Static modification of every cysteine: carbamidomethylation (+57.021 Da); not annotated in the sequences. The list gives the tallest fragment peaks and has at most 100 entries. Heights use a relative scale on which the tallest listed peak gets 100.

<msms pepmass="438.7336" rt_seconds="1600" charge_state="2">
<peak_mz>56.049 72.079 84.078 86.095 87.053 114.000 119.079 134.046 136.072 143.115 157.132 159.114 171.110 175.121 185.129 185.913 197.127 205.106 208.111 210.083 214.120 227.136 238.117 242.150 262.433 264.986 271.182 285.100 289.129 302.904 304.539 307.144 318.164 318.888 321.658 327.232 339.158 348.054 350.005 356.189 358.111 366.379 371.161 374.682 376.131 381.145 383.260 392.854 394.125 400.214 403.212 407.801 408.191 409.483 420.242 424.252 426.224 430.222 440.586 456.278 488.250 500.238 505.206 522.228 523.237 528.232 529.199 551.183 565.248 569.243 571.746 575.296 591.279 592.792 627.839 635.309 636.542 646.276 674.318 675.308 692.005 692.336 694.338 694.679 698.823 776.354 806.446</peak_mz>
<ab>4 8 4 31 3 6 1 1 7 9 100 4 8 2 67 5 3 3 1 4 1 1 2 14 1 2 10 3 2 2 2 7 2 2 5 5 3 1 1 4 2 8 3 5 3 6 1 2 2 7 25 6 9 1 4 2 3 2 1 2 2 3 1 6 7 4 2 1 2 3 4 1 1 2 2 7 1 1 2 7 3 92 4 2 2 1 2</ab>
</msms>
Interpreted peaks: 307.144: y2 | 408.191: y3 | 522.228: y4 | 635.309: y5 | 318.164: y5^2 | 692.336: y6 | 403.212: y7^2 | 185.129: b2 | 242.150: b3 | 505.206: y4-NH3 | 674.318: y6-H2O | 675.308: y6-NH3 | 157.132: a2 | 430.222: parent-NH3^2 | 376.131: int(NTC) | 86.095: Imm-L/I
Interpretation: ALGINTCK
Match confidence: 99%
Modifications: only the fixed ones
Error: -1.0 ppm
Intensity explained: 62%
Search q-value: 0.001
Measured neutral mass: 875.453 Da

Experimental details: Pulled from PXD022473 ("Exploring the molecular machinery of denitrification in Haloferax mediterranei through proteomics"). The sample originates from Haloferax mediterranei ATCC 33500. Sample details: strain: R-4 (ATCC 33500); material: membrane fraction (detergent micelles); genotype: wild type; treatment: anaerobic with 50 mM nitrate (denitrifying); time: 6 days anaerobic incubation; medium: 20% salt water with 0.5% yeast extract; extract: Triton X-100 solubilised membrane proteins; method: reversed-phase peptide LC, positive ESI QTOF, Auto MS/MS. The digestion used trypsin. The spectra were recorded with CID fragmentation.